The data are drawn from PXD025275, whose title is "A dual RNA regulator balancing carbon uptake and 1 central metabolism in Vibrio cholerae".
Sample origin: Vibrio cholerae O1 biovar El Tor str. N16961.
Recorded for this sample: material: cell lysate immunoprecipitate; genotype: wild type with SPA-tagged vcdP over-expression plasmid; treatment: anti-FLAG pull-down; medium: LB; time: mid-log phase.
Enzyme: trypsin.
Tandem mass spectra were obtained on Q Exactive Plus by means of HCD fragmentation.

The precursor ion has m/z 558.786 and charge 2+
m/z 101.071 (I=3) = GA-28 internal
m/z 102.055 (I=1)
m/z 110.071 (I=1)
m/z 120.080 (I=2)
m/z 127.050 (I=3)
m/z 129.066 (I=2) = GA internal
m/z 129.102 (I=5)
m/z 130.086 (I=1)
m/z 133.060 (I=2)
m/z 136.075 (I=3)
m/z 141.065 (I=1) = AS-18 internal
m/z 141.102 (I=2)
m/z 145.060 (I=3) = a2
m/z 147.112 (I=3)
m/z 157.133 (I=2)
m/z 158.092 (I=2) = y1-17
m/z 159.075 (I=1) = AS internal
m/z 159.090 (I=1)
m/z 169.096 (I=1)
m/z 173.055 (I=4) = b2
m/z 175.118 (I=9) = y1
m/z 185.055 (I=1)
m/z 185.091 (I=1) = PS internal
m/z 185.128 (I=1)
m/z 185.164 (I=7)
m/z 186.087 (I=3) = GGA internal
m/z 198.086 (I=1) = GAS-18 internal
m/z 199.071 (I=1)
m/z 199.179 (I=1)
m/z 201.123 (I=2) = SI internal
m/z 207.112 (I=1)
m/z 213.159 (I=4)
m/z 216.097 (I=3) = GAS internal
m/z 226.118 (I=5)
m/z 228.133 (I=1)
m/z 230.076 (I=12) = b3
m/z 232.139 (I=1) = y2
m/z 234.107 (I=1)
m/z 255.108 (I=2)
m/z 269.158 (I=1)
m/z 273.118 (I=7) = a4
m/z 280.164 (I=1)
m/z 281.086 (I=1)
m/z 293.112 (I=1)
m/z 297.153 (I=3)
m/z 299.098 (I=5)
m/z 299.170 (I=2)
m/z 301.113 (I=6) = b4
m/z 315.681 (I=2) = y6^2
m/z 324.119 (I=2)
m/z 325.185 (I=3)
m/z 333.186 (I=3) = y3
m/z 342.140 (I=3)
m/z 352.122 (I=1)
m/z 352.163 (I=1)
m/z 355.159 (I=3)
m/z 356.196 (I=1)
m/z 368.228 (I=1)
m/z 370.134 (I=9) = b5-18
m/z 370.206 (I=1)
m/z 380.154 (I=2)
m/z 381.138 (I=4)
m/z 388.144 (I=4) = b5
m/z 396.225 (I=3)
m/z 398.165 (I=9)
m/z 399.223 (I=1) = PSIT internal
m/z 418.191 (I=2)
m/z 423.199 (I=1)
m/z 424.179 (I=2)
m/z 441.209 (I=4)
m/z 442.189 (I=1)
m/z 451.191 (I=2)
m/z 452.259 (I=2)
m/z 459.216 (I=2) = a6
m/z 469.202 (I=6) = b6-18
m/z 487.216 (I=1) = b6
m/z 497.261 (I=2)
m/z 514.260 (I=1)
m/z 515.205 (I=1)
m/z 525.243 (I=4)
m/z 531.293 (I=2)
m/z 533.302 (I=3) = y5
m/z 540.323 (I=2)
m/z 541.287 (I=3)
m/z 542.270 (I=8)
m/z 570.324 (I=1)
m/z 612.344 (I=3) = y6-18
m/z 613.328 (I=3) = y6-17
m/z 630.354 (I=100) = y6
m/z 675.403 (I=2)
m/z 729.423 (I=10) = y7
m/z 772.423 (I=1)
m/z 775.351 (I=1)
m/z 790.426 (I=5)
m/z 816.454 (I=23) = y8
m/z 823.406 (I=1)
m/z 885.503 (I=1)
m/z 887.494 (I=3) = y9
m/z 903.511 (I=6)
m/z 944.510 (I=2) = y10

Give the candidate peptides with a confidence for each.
{"N(deam)GGASVPSITGR": "confident, 98%"}

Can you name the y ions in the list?
y1, y2, y3, y5, y6, y7, y8, y9 and y10.